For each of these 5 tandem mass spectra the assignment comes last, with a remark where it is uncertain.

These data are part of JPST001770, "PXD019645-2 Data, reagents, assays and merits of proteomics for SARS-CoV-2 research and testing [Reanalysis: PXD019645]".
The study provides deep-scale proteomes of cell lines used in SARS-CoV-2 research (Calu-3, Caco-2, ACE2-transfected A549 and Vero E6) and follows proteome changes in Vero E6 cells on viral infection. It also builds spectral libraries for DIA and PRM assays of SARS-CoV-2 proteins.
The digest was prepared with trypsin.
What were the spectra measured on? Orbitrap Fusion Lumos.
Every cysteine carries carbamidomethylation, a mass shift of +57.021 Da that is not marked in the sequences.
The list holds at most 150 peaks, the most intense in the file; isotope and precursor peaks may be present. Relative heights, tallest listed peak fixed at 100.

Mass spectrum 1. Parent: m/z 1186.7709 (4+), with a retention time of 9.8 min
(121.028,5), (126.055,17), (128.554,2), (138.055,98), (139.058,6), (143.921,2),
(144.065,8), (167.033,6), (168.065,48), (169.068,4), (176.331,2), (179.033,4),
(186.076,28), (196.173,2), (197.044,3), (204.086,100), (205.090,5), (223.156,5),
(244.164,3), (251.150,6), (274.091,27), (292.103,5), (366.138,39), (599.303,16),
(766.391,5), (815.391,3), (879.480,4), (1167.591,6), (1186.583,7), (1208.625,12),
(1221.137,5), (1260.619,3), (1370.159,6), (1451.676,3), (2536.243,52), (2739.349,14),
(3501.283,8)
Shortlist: {"HIWSLEISNKPNVSEPEEPK with an N-glycan of about 2409 Da, composition not settled, taking the precursor as the M+2 isotope peak": "90%"}
What each peak is:
* 244.164 = y2+
* 599.303 = y5+
* 815.391 = y7+
* 251.150 = b2+
* 766.391 = b6+
* 879.480 = b7+
* 1208.625 = b10+
* 223.156 = a2+
* 138.055 = HexNAc fragment oxonium
* 144.065 = HexNAc fragment oxonium
* 168.065 = HexNAc-2H2O oxonium
* 186.076 = HexNAc-H2O oxonium
* 204.086 = HexNAc oxonium
* 274.091 = NeuAc-H2O oxonium
* 292.103 = NeuAc oxonium
* 366.138 = HexHexNAc oxonium
* 1370.159 = Y2++
* 2536.243 = Y1+
* 2739.349 = Y2+
* 139.058 = HexNAc fragment oxonium M+1
* 169.068 = HexNAc-2H2O oxonium M+1
* 205.090 = HexNAc oxonium M+1

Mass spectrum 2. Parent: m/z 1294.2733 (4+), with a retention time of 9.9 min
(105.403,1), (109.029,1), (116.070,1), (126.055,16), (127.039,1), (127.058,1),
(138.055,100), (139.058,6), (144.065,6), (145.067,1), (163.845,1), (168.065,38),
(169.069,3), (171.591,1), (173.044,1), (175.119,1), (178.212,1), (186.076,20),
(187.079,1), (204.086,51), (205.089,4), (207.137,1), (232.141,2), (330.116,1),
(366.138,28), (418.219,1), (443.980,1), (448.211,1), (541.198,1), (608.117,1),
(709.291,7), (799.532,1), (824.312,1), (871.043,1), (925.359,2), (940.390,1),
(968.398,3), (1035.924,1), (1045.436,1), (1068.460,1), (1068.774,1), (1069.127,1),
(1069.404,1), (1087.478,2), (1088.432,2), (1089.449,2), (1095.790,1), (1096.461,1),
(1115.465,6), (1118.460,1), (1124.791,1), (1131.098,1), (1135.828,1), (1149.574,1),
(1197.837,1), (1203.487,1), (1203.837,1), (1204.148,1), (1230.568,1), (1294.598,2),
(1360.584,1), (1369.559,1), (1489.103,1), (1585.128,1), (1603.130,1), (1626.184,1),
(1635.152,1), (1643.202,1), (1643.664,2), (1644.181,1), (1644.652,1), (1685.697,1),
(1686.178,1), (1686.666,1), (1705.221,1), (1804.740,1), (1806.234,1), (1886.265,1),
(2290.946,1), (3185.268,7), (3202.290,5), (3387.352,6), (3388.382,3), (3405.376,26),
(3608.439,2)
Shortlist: no reliable match

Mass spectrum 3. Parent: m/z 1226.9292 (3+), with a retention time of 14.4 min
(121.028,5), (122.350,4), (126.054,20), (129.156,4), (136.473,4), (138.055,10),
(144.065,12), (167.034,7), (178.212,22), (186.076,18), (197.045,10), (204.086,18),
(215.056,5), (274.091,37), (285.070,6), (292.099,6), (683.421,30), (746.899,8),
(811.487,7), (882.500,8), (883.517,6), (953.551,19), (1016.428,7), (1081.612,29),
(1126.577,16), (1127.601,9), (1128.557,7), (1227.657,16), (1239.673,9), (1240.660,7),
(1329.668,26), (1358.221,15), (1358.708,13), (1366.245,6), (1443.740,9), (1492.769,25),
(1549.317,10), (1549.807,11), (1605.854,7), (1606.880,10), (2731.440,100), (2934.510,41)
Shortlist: unassigned

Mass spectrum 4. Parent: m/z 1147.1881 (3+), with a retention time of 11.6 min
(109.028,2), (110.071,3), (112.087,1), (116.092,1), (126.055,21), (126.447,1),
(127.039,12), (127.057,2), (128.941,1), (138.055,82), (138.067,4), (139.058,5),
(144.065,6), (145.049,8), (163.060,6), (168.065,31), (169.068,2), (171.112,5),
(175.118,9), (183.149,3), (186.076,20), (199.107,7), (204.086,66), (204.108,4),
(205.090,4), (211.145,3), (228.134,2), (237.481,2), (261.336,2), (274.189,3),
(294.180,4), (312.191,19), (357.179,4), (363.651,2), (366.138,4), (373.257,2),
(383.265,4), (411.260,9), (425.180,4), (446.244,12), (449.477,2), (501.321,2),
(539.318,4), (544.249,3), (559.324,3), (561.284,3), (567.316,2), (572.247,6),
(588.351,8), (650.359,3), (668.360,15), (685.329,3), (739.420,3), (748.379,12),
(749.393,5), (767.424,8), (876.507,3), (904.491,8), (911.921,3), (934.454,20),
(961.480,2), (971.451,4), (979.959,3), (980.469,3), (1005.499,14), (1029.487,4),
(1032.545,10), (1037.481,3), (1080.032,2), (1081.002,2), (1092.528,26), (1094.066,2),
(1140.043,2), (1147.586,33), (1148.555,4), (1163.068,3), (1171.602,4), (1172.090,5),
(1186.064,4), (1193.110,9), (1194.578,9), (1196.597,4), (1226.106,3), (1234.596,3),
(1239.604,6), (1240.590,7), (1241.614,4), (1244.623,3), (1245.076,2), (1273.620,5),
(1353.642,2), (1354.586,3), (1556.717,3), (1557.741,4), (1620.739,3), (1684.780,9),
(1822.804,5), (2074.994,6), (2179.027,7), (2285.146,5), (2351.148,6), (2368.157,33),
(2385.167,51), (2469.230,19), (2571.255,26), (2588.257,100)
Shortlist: {"TPLVQEVHQN(+1054.37)FSAWCSQVVR": "90%"}
What each peak is:
* 175.118 = y1+
* 274.189 = y2+
* 373.257 = y3+
* 501.321 = y4+
* 588.351 = y5+
* 748.379 = y6+
* 934.454 = y7+
* 1005.499 = y8+
* 1092.528 = y9+
* 1239.604 = y10+
* 1353.642 = y11+
* 1037.481 = y17++
* 199.107 = b2+
* 312.191 = b3+
* 411.260 = b4+
* 539.318 = b5+
* 668.360 = b6+
* 767.424 = b7+
* 904.491 = b8+
* 1032.545 = b9+
* 294.180 = b3-H2O+
* 650.359 = b6-H2O+
* 171.112 = a2+
* 383.265 = a4+
* 138.055 = HexNAc fragment oxonium
* 144.065 = HexNAc fragment oxonium
* 168.065 = HexNAc-2H2O oxonium
* 186.076 = HexNAc-H2O oxonium
* 204.086 = HexNAc oxonium
* 366.138 = HexHexNAc oxonium
* 1193.110 = Y0++
* 2385.167 = Y0+
* 2588.257 = Y1+
* 183.149 = internal PL-CO
* 211.145 = internal PL
* 228.134 = internal VQ
* 357.179 = internal VQE
* 567.316 = internal PLVQE
* 110.071 = imm(H)
* 112.087 = imm(R-NH3)
* 139.058 = HexNAc fragment oxonium M+1
* 169.068 = HexNAc-2H2O oxonium M+1
* 205.090 = HexNAc oxonium M+1

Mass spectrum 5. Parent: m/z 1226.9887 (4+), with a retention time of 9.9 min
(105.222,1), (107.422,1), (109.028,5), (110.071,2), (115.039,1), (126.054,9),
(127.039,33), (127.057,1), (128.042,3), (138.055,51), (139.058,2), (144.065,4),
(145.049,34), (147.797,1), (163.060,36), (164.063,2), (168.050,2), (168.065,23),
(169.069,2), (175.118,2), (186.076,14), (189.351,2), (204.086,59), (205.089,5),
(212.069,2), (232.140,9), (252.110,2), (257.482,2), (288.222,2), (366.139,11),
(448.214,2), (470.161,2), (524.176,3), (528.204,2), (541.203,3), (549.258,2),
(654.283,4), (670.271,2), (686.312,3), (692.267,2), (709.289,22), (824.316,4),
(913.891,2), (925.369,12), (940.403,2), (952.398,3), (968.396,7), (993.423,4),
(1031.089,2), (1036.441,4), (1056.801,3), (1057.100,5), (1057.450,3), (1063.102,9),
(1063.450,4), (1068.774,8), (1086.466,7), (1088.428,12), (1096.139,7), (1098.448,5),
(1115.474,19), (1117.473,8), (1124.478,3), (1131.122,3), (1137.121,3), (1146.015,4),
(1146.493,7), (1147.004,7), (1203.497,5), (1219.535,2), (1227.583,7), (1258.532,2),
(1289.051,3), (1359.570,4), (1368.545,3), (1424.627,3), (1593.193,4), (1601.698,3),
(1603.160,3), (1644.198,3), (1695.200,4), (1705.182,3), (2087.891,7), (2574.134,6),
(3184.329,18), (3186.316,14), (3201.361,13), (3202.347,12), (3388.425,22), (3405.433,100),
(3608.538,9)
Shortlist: {"GGNSNGALCHFPFLYNNHN(+1702.58)YTDCTSEGR": "90%"}
What each peak is:
* 175.118 = y1+
* 232.140 = y2+
* 448.214 = y4+
* 549.258 = y5+
* 709.289 = y6+
* 824.316 = y7+
* 925.369 = y8+
* 1088.428 = y9+
* 670.271 = y11++
* 2087.891 = y17+
* 968.396 = b10+
* 1115.474 = b11+
* 1359.570 = b13+
* 692.267 = y6-NH3+
* 212.069 = b3-NH3+
* 470.161 = b6-NH3+
* 541.203 = b7-NH3+
* 654.283 = b8-NH3+
* 1098.448 = b11-NH3+
* 940.403 = a10+
* 138.055 = HexNAc fragment oxonium
* 144.065 = HexNAc fragment oxonium
* 168.065 = HexNAc-2H2O oxonium
* 186.076 = HexNAc-H2O oxonium
* 204.086 = HexNAc oxonium
* 366.139 = HexHexNAc oxonium
* 1203.497 = Y2+++
* 1601.698 = Y0++
* 3405.433 = Y1+
* 3608.538 = Y2+
* 252.110 = internal NH
* 110.071 = imm(H)
* 139.058 = HexNAc fragment oxonium M+1
* 169.069 = HexNAc-2H2O oxonium M+1
* 205.089 = HexNAc oxonium M+1